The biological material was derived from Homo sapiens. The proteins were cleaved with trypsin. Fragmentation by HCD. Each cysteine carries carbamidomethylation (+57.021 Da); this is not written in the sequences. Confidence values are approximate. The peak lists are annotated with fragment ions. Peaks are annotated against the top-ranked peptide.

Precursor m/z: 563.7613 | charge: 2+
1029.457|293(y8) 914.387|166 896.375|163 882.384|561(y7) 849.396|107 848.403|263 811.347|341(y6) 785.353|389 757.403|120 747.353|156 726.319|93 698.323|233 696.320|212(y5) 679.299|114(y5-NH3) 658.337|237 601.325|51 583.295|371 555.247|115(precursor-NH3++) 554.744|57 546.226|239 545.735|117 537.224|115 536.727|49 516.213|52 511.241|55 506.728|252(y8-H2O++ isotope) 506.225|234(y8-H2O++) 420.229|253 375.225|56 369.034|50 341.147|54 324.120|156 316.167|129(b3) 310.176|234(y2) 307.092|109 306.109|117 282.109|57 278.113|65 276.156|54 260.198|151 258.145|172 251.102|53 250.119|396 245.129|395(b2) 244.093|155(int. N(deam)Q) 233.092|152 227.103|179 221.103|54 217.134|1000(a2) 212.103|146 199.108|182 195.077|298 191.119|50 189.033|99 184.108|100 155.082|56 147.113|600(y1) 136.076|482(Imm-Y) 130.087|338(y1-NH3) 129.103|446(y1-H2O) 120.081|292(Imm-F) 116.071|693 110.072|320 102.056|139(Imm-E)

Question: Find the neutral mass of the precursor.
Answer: The value is 1125.508 Da, the product of (m/z − 1.00728) and 2.

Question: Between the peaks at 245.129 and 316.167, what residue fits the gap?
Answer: Peak-to-peak difference 71.038; matches alanine (A), residue mass 71.037.

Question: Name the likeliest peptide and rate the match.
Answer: PFAN(deam)QEEYK
How sure: firm
Alternative assignments: n/a

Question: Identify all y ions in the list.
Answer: y1, y2, y5, y6, y7 and y8.

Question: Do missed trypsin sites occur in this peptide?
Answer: No.